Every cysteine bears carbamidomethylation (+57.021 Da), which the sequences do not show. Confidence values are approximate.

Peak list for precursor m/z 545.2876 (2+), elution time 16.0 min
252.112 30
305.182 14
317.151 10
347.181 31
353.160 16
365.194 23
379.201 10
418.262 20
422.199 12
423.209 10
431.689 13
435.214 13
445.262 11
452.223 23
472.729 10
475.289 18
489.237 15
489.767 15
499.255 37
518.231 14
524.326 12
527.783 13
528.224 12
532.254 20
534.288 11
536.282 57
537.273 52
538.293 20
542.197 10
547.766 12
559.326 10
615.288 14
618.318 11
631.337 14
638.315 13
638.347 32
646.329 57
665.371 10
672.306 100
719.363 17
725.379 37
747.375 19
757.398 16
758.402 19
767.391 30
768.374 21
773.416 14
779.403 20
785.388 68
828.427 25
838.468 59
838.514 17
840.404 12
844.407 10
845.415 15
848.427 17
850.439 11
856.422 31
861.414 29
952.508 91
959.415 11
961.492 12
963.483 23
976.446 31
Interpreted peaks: b2 = 252.112, y3 = 305.182, b3-H2O = 347.181, b3 = 365.194, y4 = 418.262, b4 = 452.223, y5 = 475.289, prec-H2O²⁺ = 536.282, b5 = 615.288, y6 = 638.347, b6 = 672.306, y7 = 725.379, a7 = 757.398, b7-H2O = 767.391, b7-NH3 = 768.374, b7 = 785.388, y8 = 838.468, b8 = 856.422, y9 = 952.508
Candidate: HNLSYGLASK
Confidence: very strong
Calculated mass: 1088.5615 Da | Explained intensity: 48%

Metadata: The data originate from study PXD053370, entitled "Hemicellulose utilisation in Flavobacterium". The sample was taken from Flavobacterium sp. F52. The protein sample was treated with trypsin for digestion. The data come from Orbitrap Fusion.